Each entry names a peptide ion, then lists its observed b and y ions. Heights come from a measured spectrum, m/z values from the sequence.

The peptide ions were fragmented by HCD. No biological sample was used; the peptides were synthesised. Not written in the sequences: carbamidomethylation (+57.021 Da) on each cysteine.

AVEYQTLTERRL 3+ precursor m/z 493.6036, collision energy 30
132.102 17 y1,
171.113 15 b2,
300.155 3 b3,
444.304 3 y3,
444.767 4 y7 2+,
508.796 9 y8 2+,
590.328 31 y9 2+,
654.849 100 y10 2+,
674.354 3 b11 2+,
704.383 8 y11 2+

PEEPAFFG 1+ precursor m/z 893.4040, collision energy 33
223.108 11 y2,
227.103 50 b2,
356.145 100 b3,
370.176 17 y3,
441.213 2 y4,
453.198 13 b4,
524.235 31 b5,
538.266 55 y5,
667.309 3 y6,
671.304 27 b6,
818.372 7 b7

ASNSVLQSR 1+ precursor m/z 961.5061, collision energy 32
175.119 100 y1,
262.151 26 y2,
360.151 62 b4,
390.210 22 y3,
459.220 55 b5,
503.294 17 y4,
572.304 31 b6

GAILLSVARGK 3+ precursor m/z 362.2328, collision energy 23
129.066 15 b2,
147.113 4 y1,
242.150 16 b3,
265.674 4 y5 2+,
309.190 18 y6 2+,
355.234 4 b4,
365.732 86 y7 2+,
422.274 100 y8 2+,
431.272 16 y4,
478.816 58 y9 2+,
530.341 16 y5,
617.373 70 y6,
730.457 28 y7,
843.541 4 y8

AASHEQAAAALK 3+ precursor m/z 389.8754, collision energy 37
143.081 55 b2,
147.113 100 y1,
260.197 57 y2,
312.640 3 b6 2+,
331.234 32 y3,
348.159 4 b7 2+,
367.172 12 b4,
383.678 1 b8 2+,
402.271 36 y4,
469.756 11 y9 2+,
473.308 19 y5,
496.215 17 b5,
544.345 14 y6,
624.274 48 b6,
672.404 7 y7,
695.311 40 b7,
766.348 26 b8,
801.446 13 y8,
837.385 6 b9,
938.505 1 y9

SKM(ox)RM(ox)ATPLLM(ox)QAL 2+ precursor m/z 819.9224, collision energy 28
132.102 7 y1,
203.139 4 y2,
216.134 4 b2,
331.198 21 y3,
478.233 27 y4,
519.271 6 b4,
524.768 8 b9 2+,
581.310 17 b10 2+,
591.317 14 y5,
654.827 48 b11 2+,
718.857 60 b12 2+,
737.343 11 b6,
754.375 100 b13 2+,
801.454 48 y7,
838.391 56 b7,
1048.528 23 b9,
1161.612 36 b10,
1308.647 16 b11